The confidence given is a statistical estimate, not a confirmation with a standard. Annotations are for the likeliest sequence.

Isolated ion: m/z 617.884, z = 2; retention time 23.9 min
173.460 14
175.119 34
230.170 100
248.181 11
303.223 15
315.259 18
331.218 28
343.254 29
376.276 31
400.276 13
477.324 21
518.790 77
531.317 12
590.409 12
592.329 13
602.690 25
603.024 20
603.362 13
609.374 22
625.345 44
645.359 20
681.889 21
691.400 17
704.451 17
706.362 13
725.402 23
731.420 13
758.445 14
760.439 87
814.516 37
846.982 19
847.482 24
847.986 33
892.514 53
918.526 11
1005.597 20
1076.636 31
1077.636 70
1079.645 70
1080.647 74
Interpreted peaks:
376.28 → y(1) +K(tmt)
477.32 → y(2) +T
590.41 → y(3) +L
704.45 → y(4) +N
892.51 → y(6) +GM
343.25 → b(1) +(tmt)-L
400.28 → b(2) +G
531.32 → b(3) +M
645.36 → b(4) +N
758.45 → b(5) +L
315.26 → a(1)
609.37 → prec-17^2+
230.17 → cleaved tag
Ranking:
* (tmt)-LGMNLTK(tmt) (prob. 99%)
Calculated monoisotopic mass: 1233.7521 Da
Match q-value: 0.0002
Protein: EF-hand calcium-binding domain-containing protein 3 (EFCAB3, Q8N7B9)
Protein positions: 79-85
Protein's organism: Homo sapiens
Residues whose order the peaks leave open: none

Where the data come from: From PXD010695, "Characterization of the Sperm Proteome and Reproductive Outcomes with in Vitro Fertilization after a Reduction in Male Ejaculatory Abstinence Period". Sample organism: Homo sapiens. The sample: material: sperm from semen; clinical group: normal. Enzyme: trypsin. Instrument: Orbitrap Fusion (fragmentation by HCD).